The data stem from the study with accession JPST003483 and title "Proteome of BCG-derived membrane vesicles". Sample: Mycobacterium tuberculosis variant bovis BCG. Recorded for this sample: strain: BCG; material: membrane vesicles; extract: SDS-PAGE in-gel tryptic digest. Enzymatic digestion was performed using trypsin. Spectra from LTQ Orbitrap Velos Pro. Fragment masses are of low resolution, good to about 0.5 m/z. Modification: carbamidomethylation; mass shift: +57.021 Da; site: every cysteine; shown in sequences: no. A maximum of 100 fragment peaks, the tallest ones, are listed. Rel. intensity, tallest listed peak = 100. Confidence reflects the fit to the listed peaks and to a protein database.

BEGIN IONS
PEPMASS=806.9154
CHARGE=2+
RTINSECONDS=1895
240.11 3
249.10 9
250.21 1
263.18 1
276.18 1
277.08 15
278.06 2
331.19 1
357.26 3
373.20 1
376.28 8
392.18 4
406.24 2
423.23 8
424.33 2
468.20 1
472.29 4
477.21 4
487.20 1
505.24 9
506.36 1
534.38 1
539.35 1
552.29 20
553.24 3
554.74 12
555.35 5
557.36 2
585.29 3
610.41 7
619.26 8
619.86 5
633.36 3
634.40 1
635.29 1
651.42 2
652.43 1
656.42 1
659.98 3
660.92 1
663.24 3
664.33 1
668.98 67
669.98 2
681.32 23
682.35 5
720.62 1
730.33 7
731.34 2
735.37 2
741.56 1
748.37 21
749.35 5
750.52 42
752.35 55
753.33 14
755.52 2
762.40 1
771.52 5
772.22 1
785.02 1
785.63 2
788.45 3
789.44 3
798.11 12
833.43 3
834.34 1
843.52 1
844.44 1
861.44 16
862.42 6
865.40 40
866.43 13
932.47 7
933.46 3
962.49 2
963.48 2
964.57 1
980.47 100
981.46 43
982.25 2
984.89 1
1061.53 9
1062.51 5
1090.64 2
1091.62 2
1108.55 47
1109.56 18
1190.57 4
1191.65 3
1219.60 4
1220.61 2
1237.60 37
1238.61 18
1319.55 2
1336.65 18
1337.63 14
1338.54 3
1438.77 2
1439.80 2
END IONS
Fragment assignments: {"980.47": "y8", "668.98": "y11++", "752.35": "y6", "1108.55": "y9", "981.46": "y8 iso1", "750.52": "y12++", "865.40": "y7", "1237.60": "y10", "681.32": "y5", "748.37": "b6", "552.29": "y4", "1336.65": "y11", "1238.61": "y10 iso1", "1109.56": "y9 iso1", "861.44": "b7", "277.08": "b2", "753.33": "y6 iso1", "866.43": "y7 iso1", "554.74": "y9++", "798.11": "precursor-H2O++", "1061.53": "b9", "505.24": "b4", "249.10": "a2", "423.23": "y3", "376.28": "b3", "619.26": "y10++", "932.47": "b8", "730.33": "b6-H2O", "862.42": "b7 iso1", "682.35": "y5 iso1", "749.35": "b6 iso1", "1062.51": "b9 iso1", "1190.57": "b10", "477.21": "a4", "1219.60": "y10-H2O", "633.36": "b5", "933.46": "b8 iso1", "1191.65": "b10 iso1", "553.24": "y4 iso1", "833.43": "a7", "663.24": "y5-H2O", "962.49": "y8-H2O", "406.24": "y3-NH3", "424.33": "y3 iso1", "506.36": "b4 iso1", "634.40": "b5 iso1", "276.18": "y2"}
Interpretation: IYVEKDIAEEFTR, 99%
Chemical formula: C73H113N17O24
Monoisotopic mass: 1611.8144 Da
Mass error: +1.1 ppm
Matched intensity: 86%
Bond coverage: 11 of 12
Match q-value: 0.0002
From protein: Putative succinate-semialdehyde dehydrogenase [NADP(+)] 2 (gabD2, P9WNX7)
Position in protein: 294-306
Organism: Mycobacterium tuberculosis
Observed mass: 1611.816 Da